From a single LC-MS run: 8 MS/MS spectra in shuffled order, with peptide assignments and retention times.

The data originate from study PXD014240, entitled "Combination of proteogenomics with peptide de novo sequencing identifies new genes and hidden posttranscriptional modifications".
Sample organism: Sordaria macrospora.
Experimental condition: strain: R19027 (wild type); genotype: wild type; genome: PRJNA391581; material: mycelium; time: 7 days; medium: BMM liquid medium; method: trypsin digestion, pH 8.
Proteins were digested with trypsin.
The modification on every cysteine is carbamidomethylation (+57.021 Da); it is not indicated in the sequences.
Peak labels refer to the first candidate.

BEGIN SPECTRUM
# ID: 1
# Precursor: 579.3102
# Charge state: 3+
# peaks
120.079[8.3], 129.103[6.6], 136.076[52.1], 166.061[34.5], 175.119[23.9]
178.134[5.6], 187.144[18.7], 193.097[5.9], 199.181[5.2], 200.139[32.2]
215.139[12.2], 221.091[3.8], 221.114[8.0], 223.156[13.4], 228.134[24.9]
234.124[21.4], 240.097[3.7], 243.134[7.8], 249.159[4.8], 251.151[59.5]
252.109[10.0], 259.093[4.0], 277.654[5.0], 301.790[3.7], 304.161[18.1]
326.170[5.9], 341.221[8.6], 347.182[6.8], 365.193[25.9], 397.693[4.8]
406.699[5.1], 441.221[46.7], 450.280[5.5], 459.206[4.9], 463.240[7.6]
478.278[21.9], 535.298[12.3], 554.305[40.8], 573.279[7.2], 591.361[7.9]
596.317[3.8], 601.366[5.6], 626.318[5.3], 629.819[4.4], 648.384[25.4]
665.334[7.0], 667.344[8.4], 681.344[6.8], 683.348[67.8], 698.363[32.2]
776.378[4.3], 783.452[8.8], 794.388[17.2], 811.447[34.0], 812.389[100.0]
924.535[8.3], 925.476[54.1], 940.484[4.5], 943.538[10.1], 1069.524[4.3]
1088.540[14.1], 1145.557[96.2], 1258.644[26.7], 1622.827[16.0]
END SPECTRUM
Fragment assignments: {"Y immonium": 136.076, "y1": 175.119, "int GY-CO": 193.097, "int NL-CO": 200.139, "int LE-CO": 215.139, "int GY": 221.091, "y3²⁺": 221.114, "a2": 223.156, "int NL": 228.134, "int LE": 243.134, "b2": 251.151, "int HN": 252.109, "int EE": 259.093, "y4²⁺": 277.654, "y2": 304.161, "int NLI": 341.221, "b3-H2O": 347.182, "b3": 365.193, "y6-H2O²⁺": 397.693, "y6²⁺": 406.699, "y3": 441.221, "a4": 450.280, "y7²⁺": 463.240, "b4": 478.278, "y4": 554.305, "y9²⁺": 573.279, "b5": 591.361, "y10²⁺": 629.819, "b6": 648.384, "y5-H2O": 665.334, "y5": 683.348, "a7": 783.452, "b7": 811.447, "y6": 812.389, "b8": 924.535, "y7": 925.476, "y8": 1088.540, "y9": 1145.557, "y10": 1258.644, "y13": 1622.827}
Top hit: IHNLIGYLEELHER [99%]
tR = 58.4 min

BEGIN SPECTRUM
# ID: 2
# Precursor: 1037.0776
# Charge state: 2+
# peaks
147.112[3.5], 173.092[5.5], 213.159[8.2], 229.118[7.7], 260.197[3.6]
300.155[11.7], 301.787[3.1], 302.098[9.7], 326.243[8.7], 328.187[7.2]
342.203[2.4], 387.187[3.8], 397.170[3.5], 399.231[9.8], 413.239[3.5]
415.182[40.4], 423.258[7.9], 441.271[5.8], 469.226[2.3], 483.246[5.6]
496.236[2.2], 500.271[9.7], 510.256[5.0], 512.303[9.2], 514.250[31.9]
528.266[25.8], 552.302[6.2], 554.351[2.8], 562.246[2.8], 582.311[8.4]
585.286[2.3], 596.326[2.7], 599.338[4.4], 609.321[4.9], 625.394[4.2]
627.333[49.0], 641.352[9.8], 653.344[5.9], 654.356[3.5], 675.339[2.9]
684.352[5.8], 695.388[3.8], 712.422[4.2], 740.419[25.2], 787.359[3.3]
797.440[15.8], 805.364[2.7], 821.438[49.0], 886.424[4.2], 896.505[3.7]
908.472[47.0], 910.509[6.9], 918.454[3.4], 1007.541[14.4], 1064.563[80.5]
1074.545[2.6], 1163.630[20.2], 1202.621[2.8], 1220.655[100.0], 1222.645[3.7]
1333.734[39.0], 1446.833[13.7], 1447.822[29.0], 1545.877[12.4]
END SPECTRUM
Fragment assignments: {"y1": 147.112, "int AT": 173.092, "int IV": 213.159, "b2": 229.118, "y2": 260.197, "b3": 300.155, "int DAD": 302.098, "int IVI": 326.243, "int DIV": 328.187, "a4": 387.187, "b4-H2O": 397.170, "b4": 415.182, "y3": 423.258, "int DIVI": 441.271, "a5": 500.271, "b5-H2O": 510.256, "b5": 528.266, "y4": 552.302, "int PATEY": 562.246, "a6": 599.338, "b6-H2O": 609.321, "b6": 627.333, "y5": 653.344, "a7": 712.422, "b7": 740.419, "y7": 821.438, "y8": 908.472, "y9": 1007.541, "y10": 1064.563, "y11": 1163.630, "y12": 1220.655, "y13": 1333.734, "y15": 1545.877}
Top hit: LDADIVILGVGVSPATEYLK [99%]
tR = 97.1 min

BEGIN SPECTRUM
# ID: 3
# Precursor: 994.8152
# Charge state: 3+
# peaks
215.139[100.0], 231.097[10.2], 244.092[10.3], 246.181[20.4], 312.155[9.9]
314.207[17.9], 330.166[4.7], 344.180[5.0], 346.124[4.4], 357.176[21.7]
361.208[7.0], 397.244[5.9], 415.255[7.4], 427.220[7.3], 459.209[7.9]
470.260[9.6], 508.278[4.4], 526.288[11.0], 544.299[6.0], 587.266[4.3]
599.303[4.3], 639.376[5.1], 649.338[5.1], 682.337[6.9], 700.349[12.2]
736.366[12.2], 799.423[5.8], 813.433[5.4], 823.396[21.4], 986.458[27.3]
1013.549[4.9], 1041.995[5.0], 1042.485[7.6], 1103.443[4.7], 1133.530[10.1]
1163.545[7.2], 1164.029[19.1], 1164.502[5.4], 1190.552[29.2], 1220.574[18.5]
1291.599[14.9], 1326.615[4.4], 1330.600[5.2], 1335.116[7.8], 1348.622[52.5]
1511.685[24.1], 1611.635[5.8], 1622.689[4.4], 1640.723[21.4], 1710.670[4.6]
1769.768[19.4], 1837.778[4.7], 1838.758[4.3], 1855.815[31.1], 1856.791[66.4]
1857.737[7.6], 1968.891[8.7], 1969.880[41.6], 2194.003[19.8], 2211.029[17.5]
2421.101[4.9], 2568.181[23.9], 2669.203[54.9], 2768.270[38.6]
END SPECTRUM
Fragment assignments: {"b2": 215.139, "int TE": 231.097, "int DQ": 244.092, "y2": 246.181, "int VTE-H2O": 312.155, "b3": 314.207, "int VTE": 330.166, "y3-NH3": 344.180, "int SEE": 346.124, "int LDQ": 357.176, "y3": 361.208, "b4-H2O": 397.244, "b4": 415.255, "int TELD": 459.209, "int LDQL": 470.260, "b5-H2O": 526.288, "b5": 544.299, "y10-NH3²⁺": 587.266, "b6-H2O": 639.376, "y5": 649.338, "y6": 736.366, "y7": 823.396, "y8": 986.458, "b9": 1013.549, "y18²⁺": 1041.995, "y9": 1133.530, "y10": 1190.552, "y11": 1291.599, "y23-NH3²⁺": 1326.615, "y12-H2O": 1330.600, "y23²⁺": 1335.116, "y12": 1348.622, "y13": 1511.685, "y14": 1640.723, "y15": 1769.768, "y16": 1856.791, "y17": 1969.880, "y19-NH3": 2194.003, "y19": 2211.029, "y22": 2568.181, "y23": 2669.203, "y24": 2768.270}
Top hit: TLVTELDQLISEEYGTGFYSSCKDVK [99%]
tR = 91.8 min

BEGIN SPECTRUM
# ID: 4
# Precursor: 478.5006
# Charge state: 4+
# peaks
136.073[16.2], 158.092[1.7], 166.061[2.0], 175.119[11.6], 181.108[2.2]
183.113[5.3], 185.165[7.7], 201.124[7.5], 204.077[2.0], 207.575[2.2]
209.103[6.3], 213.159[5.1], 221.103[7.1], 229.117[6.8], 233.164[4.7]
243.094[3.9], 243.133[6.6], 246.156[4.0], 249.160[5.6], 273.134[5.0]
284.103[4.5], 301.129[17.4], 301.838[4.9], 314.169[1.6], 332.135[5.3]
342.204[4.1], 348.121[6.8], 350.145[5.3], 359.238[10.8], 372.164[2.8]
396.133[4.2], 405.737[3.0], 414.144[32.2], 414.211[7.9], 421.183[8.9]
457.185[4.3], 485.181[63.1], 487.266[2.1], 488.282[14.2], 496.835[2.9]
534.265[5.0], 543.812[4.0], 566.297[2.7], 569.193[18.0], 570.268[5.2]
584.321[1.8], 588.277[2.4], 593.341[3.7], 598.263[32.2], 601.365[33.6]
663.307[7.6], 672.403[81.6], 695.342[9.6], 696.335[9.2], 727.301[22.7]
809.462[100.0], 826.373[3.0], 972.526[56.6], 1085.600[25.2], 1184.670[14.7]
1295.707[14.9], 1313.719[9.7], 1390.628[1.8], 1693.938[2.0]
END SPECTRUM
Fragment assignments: {"y1-NH3": 158.092, "y1": 175.119, "int HA-CO": 181.108, "int VL-CO": 185.165, "int EV-CO": 201.124, "b3²⁺": 207.575, "int HA": 209.103, "int VL": 213.159, "b2-CH4SO": 221.103, "int EV": 229.117, "b4²⁺": 243.094, "int LE": 243.133, "y2": 246.156, "int YH-CO": 273.134, "int YH": 301.129, "int EAL": 314.169, "int LEV": 342.204, "int M(ox)EA": 348.121, "b3-CH4SO": 350.145, "y3": 359.238, "int YHA": 372.164, "b3-H2O": 396.133, "b3": 414.144, "int LYH": 414.211, "b4-CH4SO": 421.183, "a4": 457.185, "b4": 485.181, "y4": 488.282, "b5-CH4SO": 534.265, "a5": 570.268, "b5": 598.263, "y5": 601.365, "b6-CH4SO": 663.307, "y6": 672.403, "b6": 727.301, "y7": 809.462, "b7": 826.373, "y8": 972.526, "y9": 1085.600, "y10": 1184.670, "y11-H2O": 1295.707, "y11": 1313.719}
Top hit: HM(ox)EALEVLYHALELAR [99%]
tR = 79.8 min

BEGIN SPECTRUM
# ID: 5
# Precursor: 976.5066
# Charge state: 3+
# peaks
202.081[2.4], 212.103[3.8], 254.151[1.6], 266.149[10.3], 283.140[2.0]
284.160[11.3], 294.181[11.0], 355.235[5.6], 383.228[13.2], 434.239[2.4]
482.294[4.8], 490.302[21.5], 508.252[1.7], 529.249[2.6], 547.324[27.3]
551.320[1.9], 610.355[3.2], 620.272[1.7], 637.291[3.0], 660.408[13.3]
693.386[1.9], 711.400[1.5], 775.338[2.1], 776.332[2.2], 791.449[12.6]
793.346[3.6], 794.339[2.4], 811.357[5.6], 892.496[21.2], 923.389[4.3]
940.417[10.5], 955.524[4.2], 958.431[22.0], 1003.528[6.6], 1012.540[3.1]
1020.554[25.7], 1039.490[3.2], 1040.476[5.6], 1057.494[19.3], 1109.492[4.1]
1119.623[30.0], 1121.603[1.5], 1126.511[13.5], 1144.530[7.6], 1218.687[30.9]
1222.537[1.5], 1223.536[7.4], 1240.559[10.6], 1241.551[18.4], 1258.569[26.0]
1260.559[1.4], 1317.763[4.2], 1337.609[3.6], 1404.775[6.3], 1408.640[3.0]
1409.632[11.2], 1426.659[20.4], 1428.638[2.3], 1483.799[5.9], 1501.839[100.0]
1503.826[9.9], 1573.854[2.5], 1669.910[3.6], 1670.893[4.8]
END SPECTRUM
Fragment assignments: {"int SN": 202.081, "int NP": 212.103, "int GPV": 254.151, "int PAP": 266.149, "int NPA": 283.140, "int PSV": 284.160, "y2": 294.181, "int PSVV": 383.228, "int PSVVV": 482.294, "y4": 490.302, "b4": 508.252, "b9²⁺": 529.249, "y5": 547.324, "int PAPSVV": 551.320, "int PSVVVQ": 610.355, "b5-NH3": 620.272, "b5": 637.291, "y6": 660.408, "y7": 791.449, "b7-H2O": 793.346, "b7-NH3": 794.339, "b7": 811.357, "y8": 892.496, "b8-H2O": 940.417, "b8": 958.431, "y9-NH3": 1003.528, "y9": 1020.554, "b9-H2O": 1039.490, "b9-NH3": 1040.476, "b9": 1057.494, "y10": 1119.623, "b10-H2O": 1126.511, "b10": 1144.530, "y11": 1218.687, "b11-H2O": 1240.559, "b11-NH3": 1241.551, "b11": 1258.569, "y12": 1317.763, "b12-H2O": 1337.609, "b13-H2O": 1408.640, "b13-NH3": 1409.632, "b13": 1426.659, "y14": 1501.839}
Top hit: QLHEESSFVSNPAPSVVVQTMLGPVFK [99%]
tR = 88.6 min

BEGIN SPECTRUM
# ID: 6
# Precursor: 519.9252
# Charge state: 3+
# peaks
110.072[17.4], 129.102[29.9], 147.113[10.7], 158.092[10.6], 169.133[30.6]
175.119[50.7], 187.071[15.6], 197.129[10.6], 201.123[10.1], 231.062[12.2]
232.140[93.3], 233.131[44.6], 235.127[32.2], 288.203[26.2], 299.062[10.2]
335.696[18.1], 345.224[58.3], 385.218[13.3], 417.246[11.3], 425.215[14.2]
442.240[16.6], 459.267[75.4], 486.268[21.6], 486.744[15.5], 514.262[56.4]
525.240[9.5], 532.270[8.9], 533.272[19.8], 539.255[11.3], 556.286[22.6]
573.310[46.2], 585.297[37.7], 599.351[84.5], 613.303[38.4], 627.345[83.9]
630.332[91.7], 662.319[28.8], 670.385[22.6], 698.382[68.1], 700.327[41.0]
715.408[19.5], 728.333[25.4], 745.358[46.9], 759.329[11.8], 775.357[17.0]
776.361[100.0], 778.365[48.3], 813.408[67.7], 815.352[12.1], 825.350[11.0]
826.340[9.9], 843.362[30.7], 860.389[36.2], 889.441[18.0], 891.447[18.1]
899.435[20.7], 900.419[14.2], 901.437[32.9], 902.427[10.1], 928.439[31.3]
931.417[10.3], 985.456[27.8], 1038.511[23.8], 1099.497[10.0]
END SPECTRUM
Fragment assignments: {"y1-NH3": 158.092, "y1": 175.119, "int AD": 187.071, "a2": 201.123, "int DD": 231.062, "y2": 232.140, "y3": 345.224, "b3": 385.218, "y4-NH3": 442.240, "y4": 459.267, "a4": 486.268, "b4": 514.262, "y5-NH3": 556.286, "y5": 573.310, "a5": 599.351, "y6-NH3": 613.303, "b5": 627.345, "y6": 630.332, "a6": 670.385, "b6": 698.382, "y7-NH3": 728.333, "y7": 745.358, "b7": 813.408, "y8-NH3": 843.362, "y8": 860.389, "b8": 928.439, "y9": 931.417, "b9": 985.456, "b10": 1099.497}
Top hit: LDRELADDGNNLGR [99%]
tR = 22.2 min

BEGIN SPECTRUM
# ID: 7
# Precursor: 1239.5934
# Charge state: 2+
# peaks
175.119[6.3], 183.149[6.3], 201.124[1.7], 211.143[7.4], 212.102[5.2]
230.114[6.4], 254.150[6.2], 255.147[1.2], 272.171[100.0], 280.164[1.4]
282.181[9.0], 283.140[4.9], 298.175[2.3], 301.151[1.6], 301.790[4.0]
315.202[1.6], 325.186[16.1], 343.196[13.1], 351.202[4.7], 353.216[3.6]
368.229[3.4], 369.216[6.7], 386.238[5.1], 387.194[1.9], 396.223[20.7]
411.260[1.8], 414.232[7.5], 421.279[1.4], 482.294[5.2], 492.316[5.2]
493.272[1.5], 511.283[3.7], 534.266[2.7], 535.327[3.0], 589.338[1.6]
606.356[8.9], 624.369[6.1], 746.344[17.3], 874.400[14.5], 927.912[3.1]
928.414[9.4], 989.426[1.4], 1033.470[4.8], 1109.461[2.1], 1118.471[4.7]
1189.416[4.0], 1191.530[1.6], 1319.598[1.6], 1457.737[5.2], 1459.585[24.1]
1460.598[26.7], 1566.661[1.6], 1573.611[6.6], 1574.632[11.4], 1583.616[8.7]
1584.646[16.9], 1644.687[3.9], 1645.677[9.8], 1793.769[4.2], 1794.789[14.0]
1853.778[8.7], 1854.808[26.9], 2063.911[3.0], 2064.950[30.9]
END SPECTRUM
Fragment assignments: {"y1": 175.119, "int PL-CO": 183.149, "int SL": 201.124, "int PL": 211.143, "b3-H2O": 212.102, "b3": 230.114, "y2-NH3": 255.147, "y2": 272.171, "int LAP": 282.181, "int ANP": 283.140, "a4": 315.202, "b4-H2O": 325.186, "b4": 343.196, "a5": 386.238, "y3": 387.194, "b5-H2O": 396.223, "b5": 414.232, "int PLPL": 421.279, "int PLPLA": 492.316, "b6-H2O": 493.272, "b6": 511.283, "y4": 534.266, "b7-H2O": 606.356, "b7": 624.369, "y6": 746.344, "y7": 874.400, "y16²⁺": 927.912, "y8": 989.426, "y9": 1118.471, "y12": 1459.585, "y12 M+1": 1460.598, "y13": 1573.611, "y14": 1644.687, "y16": 1854.808, "y18": 2064.950}
Top hit: AASLAPLPLANPEDEDQPDFDPR [99%]
tR = 77.1 min

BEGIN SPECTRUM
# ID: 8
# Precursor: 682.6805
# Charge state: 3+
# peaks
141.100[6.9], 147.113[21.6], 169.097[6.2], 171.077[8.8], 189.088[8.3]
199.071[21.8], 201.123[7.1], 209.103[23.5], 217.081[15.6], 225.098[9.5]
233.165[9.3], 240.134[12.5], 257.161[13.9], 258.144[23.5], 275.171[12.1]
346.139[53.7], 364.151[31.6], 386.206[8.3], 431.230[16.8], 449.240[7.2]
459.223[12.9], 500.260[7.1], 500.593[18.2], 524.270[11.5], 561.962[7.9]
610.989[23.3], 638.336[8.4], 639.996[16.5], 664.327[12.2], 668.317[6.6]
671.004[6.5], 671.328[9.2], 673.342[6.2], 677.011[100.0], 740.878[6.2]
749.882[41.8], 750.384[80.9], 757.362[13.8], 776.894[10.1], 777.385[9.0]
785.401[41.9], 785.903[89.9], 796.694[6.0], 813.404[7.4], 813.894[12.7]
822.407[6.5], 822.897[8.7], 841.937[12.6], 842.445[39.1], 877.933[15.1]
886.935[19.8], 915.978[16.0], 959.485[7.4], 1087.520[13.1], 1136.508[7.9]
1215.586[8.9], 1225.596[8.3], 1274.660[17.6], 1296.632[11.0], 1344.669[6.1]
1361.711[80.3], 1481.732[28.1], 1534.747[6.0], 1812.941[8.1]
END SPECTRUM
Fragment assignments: {"y1": 147.113, "a2": 189.088, "b2-H2O": 199.071, "int AH": 209.103, "b2": 217.081, "int HS": 225.098, "y2-H2O": 257.161, "y2-NH3": 258.144, "y2": 275.171, "b3-H2O": 346.139, "b3": 364.151, "y3-NH3": 386.206, "b4-H2O": 459.223, "p-NH3³⁺": 677.011, "y13-H2O²⁺": 740.878, "y13²⁺": 749.882, "b14-NH3²⁺": 757.362, "y14-NH3²⁺": 776.894, "y14²⁺": 785.401, "b15-H2O²⁺": 813.404, "b15-NH3²⁺": 813.894, "b15²⁺": 822.407, "y15²⁺": 841.937, "b16-NH3²⁺": 877.933, "y11": 1274.660, "y12-NH3": 1344.669, "y12": 1361.711, "y13-NH3": 1481.732, "y16-NH3": 1812.941}
Top hit: ESFIAHSTAAERETLQQK [99%]
tR = 24.0 min